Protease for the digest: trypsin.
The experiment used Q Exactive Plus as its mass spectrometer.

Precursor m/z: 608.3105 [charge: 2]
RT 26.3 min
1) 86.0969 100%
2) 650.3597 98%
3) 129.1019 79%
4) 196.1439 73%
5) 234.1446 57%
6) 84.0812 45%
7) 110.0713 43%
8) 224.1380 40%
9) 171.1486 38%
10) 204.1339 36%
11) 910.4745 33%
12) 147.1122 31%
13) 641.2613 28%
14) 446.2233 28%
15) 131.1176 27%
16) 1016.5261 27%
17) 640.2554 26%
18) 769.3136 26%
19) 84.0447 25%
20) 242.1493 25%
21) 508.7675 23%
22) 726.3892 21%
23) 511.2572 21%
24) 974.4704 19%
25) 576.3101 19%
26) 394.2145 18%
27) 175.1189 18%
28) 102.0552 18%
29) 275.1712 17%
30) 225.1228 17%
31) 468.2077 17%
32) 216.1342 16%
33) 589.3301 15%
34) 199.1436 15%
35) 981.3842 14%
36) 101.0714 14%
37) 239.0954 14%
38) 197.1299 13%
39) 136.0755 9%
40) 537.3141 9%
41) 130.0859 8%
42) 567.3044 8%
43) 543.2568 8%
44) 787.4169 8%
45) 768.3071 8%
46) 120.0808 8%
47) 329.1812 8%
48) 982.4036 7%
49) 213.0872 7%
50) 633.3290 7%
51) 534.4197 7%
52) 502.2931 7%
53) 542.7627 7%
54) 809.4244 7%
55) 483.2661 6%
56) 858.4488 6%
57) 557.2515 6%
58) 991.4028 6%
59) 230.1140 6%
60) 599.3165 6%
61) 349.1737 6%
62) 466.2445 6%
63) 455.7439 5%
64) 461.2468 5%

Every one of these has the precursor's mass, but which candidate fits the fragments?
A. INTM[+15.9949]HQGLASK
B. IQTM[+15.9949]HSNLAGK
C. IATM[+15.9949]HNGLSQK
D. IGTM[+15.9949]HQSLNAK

Candidate B. b and y ions that find a matching peak: 3 for A, 8 for B, 2 for C and 1 for D.

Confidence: firm, 99%
Fragment annotation:
  147.1122 y1
  204.1339 y2
  275.1712 y3
  502.2931 y5
  589.3301 y6
  726.3892 y7
  974.4704 y9
  242.1493 b2
  129.1019 y1-H2O
  130.0859 y1-NH3
  809.4244 y8-CH4SO
  910.4745 y9-CH4SO
  542.7627 y10-H2O(2+)
  543.2568 y10-NH3(2+)
  224.1380 b2-H2O
  225.1228 b2-NH3
  576.3101 prec-CH4SO(2+)
  84.0447 imm Q-NH3
  84.0812 imm K-NH3
  86.0969 imm L/I
  101.0714 imm Q
  110.0713 imm H